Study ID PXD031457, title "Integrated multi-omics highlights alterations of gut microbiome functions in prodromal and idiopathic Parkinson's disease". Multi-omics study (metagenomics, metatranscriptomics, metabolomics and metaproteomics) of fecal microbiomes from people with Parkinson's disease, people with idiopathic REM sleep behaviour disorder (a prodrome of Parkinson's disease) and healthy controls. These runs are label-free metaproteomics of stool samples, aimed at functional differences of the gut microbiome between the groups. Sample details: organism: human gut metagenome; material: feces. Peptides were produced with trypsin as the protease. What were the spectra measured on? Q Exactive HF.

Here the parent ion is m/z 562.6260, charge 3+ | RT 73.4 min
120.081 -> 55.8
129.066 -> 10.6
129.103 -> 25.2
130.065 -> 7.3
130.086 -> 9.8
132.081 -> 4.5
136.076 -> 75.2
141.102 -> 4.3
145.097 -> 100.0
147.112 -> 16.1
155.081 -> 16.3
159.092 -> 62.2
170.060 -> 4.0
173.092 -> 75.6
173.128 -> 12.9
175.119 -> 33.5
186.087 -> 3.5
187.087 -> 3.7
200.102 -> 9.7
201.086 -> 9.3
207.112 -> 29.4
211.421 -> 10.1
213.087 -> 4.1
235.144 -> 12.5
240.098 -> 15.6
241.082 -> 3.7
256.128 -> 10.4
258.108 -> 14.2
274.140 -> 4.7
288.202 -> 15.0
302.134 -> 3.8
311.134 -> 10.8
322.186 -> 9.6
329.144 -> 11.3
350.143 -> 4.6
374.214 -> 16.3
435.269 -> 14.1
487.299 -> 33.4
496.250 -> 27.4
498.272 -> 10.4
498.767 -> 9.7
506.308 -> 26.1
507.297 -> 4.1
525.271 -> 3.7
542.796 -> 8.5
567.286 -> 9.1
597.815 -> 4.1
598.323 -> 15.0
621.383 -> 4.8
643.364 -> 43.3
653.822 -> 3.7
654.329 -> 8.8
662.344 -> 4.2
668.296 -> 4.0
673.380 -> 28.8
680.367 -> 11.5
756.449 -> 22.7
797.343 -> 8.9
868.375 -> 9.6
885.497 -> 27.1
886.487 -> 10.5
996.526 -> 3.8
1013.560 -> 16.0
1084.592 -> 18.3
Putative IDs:
* TATAEQAQEIHAFIR [confident]
Modifications: none
Precursor error: +1.7 ppm
Matched intensity: 56%
Bonds covered: 11 of 14
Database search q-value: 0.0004
Order taken from the database: T1-A2, A4-Q6
Peak assignments:
Imm-F 120.081
a2 145.097
b2-H2O 155.081
b2 173.092
y1 175.119
int QA 200.102
int AE 201.086
int EQ-H2O 240.098
b3-H2O 256.128
int EQ 258.108
b3 274.140
y2 288.202
int TAE 302.134
int AEQ-H2O 311.134
y5²⁺ 322.186
int AEQ 329.144
y3 435.269
y8-H2O²⁺ 498.272
y8-NH3²⁺ 498.767
y4 506.308
y9²⁺ 542.796
y10-H2O²⁺ 597.815
y10-NH3²⁺ 598.323
y5 643.364
y11-H2O²⁺ 662.344
y6 756.449
y7 885.497
y8-NH3 996.526
y8 1013.560
y9 1084.592